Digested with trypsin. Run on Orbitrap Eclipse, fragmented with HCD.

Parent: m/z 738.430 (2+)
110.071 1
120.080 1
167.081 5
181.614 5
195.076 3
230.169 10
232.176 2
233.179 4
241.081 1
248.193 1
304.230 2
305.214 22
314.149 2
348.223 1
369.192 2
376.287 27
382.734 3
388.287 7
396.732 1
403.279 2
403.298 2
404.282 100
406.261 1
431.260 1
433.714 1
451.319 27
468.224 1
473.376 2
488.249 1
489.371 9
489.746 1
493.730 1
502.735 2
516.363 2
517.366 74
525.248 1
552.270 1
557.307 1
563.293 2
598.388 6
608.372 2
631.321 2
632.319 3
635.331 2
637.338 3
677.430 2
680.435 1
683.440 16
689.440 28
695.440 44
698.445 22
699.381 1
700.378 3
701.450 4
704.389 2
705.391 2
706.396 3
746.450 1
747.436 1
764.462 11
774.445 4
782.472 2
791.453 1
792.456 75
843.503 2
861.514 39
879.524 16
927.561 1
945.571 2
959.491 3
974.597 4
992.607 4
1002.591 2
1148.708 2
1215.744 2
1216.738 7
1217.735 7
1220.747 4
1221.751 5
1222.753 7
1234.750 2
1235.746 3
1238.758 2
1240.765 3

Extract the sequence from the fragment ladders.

The 2+ precursor at m/z 738.430 corresponds to a neutral mass of 1474.845 Da.

y-ion ladder, read starting at the C-terminus, from H2O plus a proton (19.018):
y1 451.319: +432.301 = K(+304.21)
y2 598.388: +147.069 = F
y3 695.440: +97.052 = P
y ion 959.491: +264.051 = an unresolved gap
MH+ exceeds the last y ion by 516.36, corresponding to a gap (could be L/I + V, after taking off the terminal +304.21, in either order)

The b ladder begins at 1.007 (a proton) and is read from the N-terminus:
b1 404.282: +403.275 = V with the terminal +304.21
b2 517.366: +113.084 = L/I

The steps fix (tmtpro)-VL[264.051 Da]PFK(tmtpro), where a mass stands for residues that they leave open. Leu and Ile weigh the same, so both are written L.

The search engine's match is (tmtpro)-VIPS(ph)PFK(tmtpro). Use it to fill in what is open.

264.051 Da is PS(ph), whose residues add up to 264.051.
Total: 1474.845 Da calculated, 1474.845 Da from the precursor.

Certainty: firm
Annotated peaks: 451.319 is y1, 598.388 is y2, 695.440 is y3, 959.491 is y5, 404.282 is b1, 517.366 is b2, 677.430 is y3-H2O, 764.462 is y4-H3PO4, 382.734 is y4-H3PO4^2, 861.514 is y5-H3PO4, 431.260 is y5-H3PO4^2, 974.597 is y6-H3PO4, 683.440 is b4-H3PO4, 927.561 is b6-H3PO4, 376.287 is a1, 489.371 is a2, 689.440 is parent-H3PO4^2, 120.080 is imm. F, 305.214 is whole tag